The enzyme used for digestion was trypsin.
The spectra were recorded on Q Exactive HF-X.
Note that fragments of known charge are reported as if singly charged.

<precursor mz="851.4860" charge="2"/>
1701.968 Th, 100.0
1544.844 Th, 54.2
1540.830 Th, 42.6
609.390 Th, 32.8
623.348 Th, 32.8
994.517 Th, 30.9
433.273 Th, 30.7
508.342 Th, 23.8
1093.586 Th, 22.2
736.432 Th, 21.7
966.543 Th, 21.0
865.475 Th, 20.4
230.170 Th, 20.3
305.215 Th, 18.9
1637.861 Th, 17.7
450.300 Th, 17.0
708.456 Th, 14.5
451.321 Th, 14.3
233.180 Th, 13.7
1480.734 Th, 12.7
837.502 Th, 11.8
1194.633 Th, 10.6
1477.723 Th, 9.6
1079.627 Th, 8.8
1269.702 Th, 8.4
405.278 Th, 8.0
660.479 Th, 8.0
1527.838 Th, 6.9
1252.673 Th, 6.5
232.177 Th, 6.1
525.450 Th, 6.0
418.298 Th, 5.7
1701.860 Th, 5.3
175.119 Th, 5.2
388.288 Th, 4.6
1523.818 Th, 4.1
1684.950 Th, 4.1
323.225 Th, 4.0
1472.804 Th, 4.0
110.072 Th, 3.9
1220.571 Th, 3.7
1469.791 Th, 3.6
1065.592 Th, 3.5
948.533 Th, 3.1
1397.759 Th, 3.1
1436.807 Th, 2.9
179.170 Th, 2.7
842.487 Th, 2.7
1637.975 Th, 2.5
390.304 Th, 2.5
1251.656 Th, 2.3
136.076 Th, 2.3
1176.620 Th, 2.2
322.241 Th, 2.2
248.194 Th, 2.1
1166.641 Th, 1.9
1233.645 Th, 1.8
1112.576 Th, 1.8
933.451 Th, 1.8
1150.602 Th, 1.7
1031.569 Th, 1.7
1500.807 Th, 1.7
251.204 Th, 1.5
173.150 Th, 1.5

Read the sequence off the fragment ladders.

The precursor at m/z 851.4860, charge 2+, has a neutral mass of 1700.957 Da.

Take water plus a proton (19.018) as the start and read the y series from the C-terminus:
y1 451.321: +432.303 = K(+304.21)
y2 508.342: +57.021 = G
y3 609.390: +101.048 = T
y4 708.456: +99.066 = V
y5 837.502: +129.046 = E
y6 966.543: +129.041 = E
y7 1079.627: +113.084 = L/I
y8 1269.702: +190.075 = W(+3.99)
MH+ - last y ion: 432.26 = Q with the terminal +304.21

Starting from a proton (1.007), the b series reads from the N-terminus:
b1 433.273: +432.266 = Q with the terminal +304.21
b2 623.348: +190.075 = W(+3.99)
b3 736.432: +113.084 = L/I
b4 865.475: +129.043 = E
b5 994.517: +129.042 = E
b6 1093.586: +99.069 = V
b7 1194.633: +101.047 = T
b8 1251.656: +57.023 = G
Subtract the last b ion from the whole peptide (MH+, less water): 432.30 = K(+304.21)

Sequence matched: (tmtpro)-QW(kyn)IEEVTGK(tmtpro) (theoretical mass 1700.959 Da). Telling L from I takes more than these masses.

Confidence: very likely
Fragment assignments: 451.321 is y1 | 508.342 is y2 | 609.390 is y3 | 708.456 is y4 | 837.502 is y5 | 966.543 is y6 | 1079.627 is y7 | 1269.702 is y8 | 433.273 is b1 | 623.348 is b2 | 736.432 is b3 | 865.475 is b4 | 994.517 is b5 | 1093.586 is b6 | 1194.633 is b7 | 1251.656 is b8 | 948.533 is y6-H2O | 1252.673 is y8-NH3 | 1176.620 is b7-H2O | 1233.645 is b8-H2O | 405.278 is a1 | 1065.592 is a6 | 1166.641 is a7 | 842.487 is precursor-H2O^2+ | 1701.968 is precursor | 305.215 is whole tag